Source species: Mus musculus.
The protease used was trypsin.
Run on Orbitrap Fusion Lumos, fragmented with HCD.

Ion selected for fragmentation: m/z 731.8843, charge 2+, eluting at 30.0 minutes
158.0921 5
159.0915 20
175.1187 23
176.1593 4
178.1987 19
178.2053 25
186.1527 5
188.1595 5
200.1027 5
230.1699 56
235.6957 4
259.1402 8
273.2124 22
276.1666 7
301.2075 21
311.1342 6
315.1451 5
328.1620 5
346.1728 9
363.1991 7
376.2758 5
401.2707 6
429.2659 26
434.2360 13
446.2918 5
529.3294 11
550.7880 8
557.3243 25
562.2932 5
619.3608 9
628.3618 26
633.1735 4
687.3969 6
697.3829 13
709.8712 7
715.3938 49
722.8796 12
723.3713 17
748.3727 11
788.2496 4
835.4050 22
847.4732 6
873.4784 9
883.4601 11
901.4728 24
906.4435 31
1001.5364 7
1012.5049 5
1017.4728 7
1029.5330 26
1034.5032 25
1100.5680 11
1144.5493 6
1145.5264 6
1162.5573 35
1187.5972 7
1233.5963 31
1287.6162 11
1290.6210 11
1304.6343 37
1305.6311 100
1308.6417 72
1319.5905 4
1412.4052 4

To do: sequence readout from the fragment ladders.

Since the precursor at m/z 731.8843 has charge 2+, its neutral mass is 1461.754 Da.

In the y series, reading runs from the C-terminus and begins at water plus a proton (19.018):
y1 175.1187: +156.1009 = R
y2 276.1666: +101.0479 = T
y3 363.1991: +87.0325 = S
y4 434.2360: +71.0369 = A
y5 562.2932: +128.0572 = Q
y6 748.3727: +186.0795 = W
y7 835.4050: +87.0323 = S
y8 906.4435: +71.0385 = A
y9 1034.5032: +128.0597 = Q
y10 1162.5573: +128.0541 = Q
Gap between the last y ion and the whole peptide (MH+): 300.20 = A with the terminal +229.16

The b series is read from the N-terminus and starts from a proton (1.007):
b1 301.2075: +300.2002 = A with the terminal +229.16
b2 429.2659: +128.0584 = Q
b3 557.3243: +128.0584 = Q
b4 628.3618: +71.0375 = A
b5 715.3938: +87.0320 = S
b6 901.4728: +186.0790 = W
b7 1029.5330: +128.0602 = Q
b8 1100.5680: +71.0350 = A
b9 1187.5972: +87.0292 = S
Step from the final b ion to the whole peptide (MH+ - H2O): 257.15 = a gap that fits R + T (order open)

So the match is [+229.1629]-AQQASWQASTR, and its mass works out to 1461.753 Da.

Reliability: very high, 99%
Matched peaks:
ion	m/z
y1-NH3	158.0921
W immonium	159.0915
y1	175.1187
QA internal	200.1027
whole tag	230.1699
y2-NH3	259.1402
a1	273.2124
y2	276.1666
b1	301.2075
WQ internal	315.1451
QQA internal	328.1620
y3-NH3	346.1728
y3	363.1991
a2	401.2707
b2	429.2659
y4	434.2360
a3	529.3294
b3	557.3243
y5	562.2932
b4	628.3618
a5	687.3969
b5-H2O	697.3829
b5	715.3938
p-H2O++	722.8796
p-NH3++	723.3713
y6	748.3727
y7	835.4050
a6	873.4784
b6-H2O	883.4601
b6	901.4728
y8	906.4435
a7	1001.5364
b7-NH3	1012.5049
y9-NH3	1017.4728
b7	1029.5330
y9	1034.5032
b8	1100.5680
y10-H2O	1144.5493
y10-NH3	1145.5264
y10	1162.5573
b9	1187.5972